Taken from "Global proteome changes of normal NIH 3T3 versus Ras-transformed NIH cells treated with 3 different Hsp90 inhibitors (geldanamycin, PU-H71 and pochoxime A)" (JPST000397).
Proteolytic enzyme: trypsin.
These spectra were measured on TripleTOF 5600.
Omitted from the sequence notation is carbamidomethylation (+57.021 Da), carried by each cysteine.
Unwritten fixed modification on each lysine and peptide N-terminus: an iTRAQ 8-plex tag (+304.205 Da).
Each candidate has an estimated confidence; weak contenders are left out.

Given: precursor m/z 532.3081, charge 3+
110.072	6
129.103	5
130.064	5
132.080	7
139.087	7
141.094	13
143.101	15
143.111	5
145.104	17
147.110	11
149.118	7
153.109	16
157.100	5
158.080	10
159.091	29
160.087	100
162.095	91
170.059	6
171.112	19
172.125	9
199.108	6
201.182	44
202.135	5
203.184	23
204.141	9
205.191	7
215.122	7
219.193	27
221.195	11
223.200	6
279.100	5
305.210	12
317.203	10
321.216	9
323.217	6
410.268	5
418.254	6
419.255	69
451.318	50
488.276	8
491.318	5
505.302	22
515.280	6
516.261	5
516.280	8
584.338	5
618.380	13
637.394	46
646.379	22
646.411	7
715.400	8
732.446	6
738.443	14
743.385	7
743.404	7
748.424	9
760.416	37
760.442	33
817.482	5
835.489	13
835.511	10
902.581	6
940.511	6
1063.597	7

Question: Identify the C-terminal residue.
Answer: That is lysine (K).

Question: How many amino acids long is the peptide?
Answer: 8 residues long.

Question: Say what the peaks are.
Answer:
* 451.318 = y1
* 637.394 = y2
* 738.443 = y3
* 835.489 = y4
* 418.254 = y4++
* 419.255 = b1
* 646.379 = b3
* 760.416 = b4
* 817.482 = y4-H2O
* 515.280 = b2-H2O
* 743.404 = b4-NH3
* 940.511 = b6-H2O
* 505.302 = a2
* 618.380 = a3
* 159.091 = immonium W
* 305.210 = intact tag

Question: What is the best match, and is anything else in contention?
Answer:
1) NNLNPTWK 0.99

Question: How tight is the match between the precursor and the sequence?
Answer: With a calculated m/z of 532.3102, the error comes to -4.0 ppm.

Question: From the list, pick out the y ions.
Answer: y1, y2, y3 and y4.

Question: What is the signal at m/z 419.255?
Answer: m/z 419.255 is due to b1, that is, the first residue (N), charge 1+.

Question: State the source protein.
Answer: Copine-1 (Cpne1, Q8C166), residues 182 to 189.